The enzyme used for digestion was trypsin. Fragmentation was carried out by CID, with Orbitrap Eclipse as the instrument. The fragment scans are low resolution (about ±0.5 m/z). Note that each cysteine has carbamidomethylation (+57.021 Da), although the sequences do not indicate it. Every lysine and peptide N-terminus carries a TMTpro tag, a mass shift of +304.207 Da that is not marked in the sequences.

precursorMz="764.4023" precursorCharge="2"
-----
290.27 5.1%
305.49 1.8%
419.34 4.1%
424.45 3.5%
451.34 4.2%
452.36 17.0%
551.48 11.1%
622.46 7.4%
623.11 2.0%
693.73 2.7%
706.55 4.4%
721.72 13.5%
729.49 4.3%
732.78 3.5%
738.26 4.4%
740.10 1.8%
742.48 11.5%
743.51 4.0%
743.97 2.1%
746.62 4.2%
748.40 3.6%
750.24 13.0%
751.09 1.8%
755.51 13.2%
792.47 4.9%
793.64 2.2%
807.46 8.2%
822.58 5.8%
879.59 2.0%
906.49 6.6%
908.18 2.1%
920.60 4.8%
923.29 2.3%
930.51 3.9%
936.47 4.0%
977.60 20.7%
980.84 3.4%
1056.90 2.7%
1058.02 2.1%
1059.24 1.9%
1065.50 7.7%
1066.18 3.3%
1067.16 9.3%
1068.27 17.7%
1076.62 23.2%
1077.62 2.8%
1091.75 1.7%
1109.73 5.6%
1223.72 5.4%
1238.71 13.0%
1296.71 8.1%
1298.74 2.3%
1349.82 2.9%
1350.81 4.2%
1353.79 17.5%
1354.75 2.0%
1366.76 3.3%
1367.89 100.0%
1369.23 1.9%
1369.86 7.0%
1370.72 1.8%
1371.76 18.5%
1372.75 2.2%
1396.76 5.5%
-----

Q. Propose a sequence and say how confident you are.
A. FVAVTGTEEDR, probability 0.99

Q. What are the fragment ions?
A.
| m/z | ion |
|---|---|
| 1076.62 | y10+ |
| 977.60 | y9+ |
| 1353.79 | b10+ |
| 452.36 | b1+ |
| 721.72 | b4+ |
| 755.51 | p-H2O++ |
| 1238.71 | b9+ |
| 551.48 | b2+ |
| 807.46 | y7+ |
| 622.46 | b3+ |
| 906.49 | y8+ |
| 822.58 | b5+ |
| 1109.73 | b8+ |
| 290.27 | y2+ |
| 419.34 | y3+ |
| 424.45 | a1+ |
| 1077.62 | y10+ M+1 |
| 879.59 | b6+ |
| 1354.75 | b10+ M+1 |
| 1091.75 | b8-H2O+ |

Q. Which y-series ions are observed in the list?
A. y2, y3, y7, y8, y9 and y10.

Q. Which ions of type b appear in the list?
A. b1, b2, b3, b4, b5, b6, b8, b9 and b10.

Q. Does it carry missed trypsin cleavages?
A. None were missed.

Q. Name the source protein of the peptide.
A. NSFL1 cofactor p47 (Nsfl1c, Q9CZ44), residues 12 to 22.